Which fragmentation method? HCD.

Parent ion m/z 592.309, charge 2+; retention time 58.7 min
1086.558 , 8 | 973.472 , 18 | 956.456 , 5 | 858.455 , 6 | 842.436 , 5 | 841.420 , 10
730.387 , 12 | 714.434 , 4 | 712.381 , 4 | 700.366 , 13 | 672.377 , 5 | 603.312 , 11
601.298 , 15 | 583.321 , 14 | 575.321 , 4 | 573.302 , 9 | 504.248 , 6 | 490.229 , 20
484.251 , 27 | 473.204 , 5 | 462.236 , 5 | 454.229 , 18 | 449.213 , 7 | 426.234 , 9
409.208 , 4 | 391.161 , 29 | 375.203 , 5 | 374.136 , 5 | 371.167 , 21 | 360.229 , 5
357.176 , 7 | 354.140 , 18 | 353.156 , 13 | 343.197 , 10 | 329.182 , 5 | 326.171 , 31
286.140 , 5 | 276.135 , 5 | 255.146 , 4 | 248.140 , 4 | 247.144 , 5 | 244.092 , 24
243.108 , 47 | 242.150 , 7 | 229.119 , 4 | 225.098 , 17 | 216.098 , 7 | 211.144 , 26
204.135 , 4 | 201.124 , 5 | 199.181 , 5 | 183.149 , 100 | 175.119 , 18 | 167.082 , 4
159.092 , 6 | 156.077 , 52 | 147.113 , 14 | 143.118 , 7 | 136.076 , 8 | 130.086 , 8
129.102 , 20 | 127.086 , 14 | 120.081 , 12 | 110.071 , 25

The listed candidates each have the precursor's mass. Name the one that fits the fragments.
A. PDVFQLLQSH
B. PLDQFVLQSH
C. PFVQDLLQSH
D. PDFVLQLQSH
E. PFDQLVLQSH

(B)
Matched b and y ions per candidate: 6 for A, 13 for B, 6 for C, 6 for D and 8 for E.

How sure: 99%
Assigned peaks: 156.077: y_1 | 243.108: y_2 | 371.167: y_3 | 484.251: y_4 | 583.321: y_5 | 730.387: y_6 | 973.472: y_8 | 1086.558: y_9 | 211.144: b_2 | 326.171: b_3 | 454.229: b_4 | 601.298: b_5 | 700.366: b_6 | 225.098: y_2-H2O | 353.156: y_3-H2O | 354.140: y_3-NH3 | 712.381: y_6-H2O | 841.420: y_7-NH3 | 183.149: a_2 | 426.234: a_4 | 573.302: a_5 | 201.124: int. LD-CO | 216.098: int. QS | 229.119: int. LD | 242.150: int. LQ | 244.092: int. DQ | 247.144: int. FV | 248.140: int. QF-CO | 276.135: int. QF | 329.182: int. LQS | 357.176: int. LDQ | 360.229: int. FVL | 375.203: int. QFV | 391.161: int. DQF | 490.229: int. DQFV | 504.248: int. LDQF | 110.071: immonium H | 120.081: immonium F